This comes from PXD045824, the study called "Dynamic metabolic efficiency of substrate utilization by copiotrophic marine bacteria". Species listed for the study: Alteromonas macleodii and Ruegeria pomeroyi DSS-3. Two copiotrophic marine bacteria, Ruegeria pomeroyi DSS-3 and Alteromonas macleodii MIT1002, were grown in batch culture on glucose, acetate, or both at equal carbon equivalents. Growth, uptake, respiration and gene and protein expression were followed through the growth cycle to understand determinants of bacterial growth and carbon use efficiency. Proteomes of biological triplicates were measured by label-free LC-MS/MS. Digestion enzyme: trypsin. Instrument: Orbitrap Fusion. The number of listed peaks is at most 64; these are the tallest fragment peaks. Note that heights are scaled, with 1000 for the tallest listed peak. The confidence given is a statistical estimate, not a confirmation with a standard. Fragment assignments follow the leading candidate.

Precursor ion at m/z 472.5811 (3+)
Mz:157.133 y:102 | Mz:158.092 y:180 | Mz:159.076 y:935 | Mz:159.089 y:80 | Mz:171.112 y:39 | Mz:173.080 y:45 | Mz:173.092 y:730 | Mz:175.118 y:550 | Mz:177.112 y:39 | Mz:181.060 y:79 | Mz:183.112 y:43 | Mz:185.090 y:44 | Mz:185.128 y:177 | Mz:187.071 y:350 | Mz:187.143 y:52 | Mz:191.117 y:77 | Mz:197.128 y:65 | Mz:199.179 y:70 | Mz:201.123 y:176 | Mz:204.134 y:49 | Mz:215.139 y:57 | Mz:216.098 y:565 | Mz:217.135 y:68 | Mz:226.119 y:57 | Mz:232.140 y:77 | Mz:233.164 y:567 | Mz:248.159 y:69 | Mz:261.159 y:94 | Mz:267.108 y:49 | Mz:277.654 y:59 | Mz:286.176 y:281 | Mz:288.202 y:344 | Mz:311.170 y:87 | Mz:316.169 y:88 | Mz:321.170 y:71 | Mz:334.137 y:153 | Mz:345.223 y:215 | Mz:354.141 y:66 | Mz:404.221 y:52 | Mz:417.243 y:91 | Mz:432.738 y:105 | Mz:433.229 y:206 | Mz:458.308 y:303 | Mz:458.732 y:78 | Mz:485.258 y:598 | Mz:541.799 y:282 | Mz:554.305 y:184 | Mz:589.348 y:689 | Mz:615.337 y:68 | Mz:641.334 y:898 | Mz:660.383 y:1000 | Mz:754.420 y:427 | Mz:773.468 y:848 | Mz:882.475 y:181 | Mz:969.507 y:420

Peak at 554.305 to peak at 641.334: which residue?
The gap amounts to 87.029; the matching residue is serine (S) at residue mass 87.032.

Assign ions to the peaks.
158.09 is y1-NH3; 159.08 is a2; 175.12 is y1; 183.11 is internal LS-H2O; 187.07 is b2; 201.12 is internal LS; 216.10 is internal SQ; 233.16 is internal FL-CO; 261.16 is internal FL; 267.11 is internal HE; 277.65 is y4++; 288.20 is y2; 321.17 is y5++; 334.14 is b3; 354.14 is internal SHE; 417.24 is y3; 432.74 is y7-H2O++; 433.23 is y7-NH3++; 485.26 is y8++; 541.80 is y9++; 554.31 is y4; 615.34 is y10++; 641.33 is y5; 754.42 is y6; 882.48 is y7; 969.51 is y8

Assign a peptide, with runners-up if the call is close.
#1 DAFLSQISHELR (99%)

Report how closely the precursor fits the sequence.
The computed m/z is 472.5808; the error is therefore +0.7 ppm.

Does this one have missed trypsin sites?
Zero missed sites.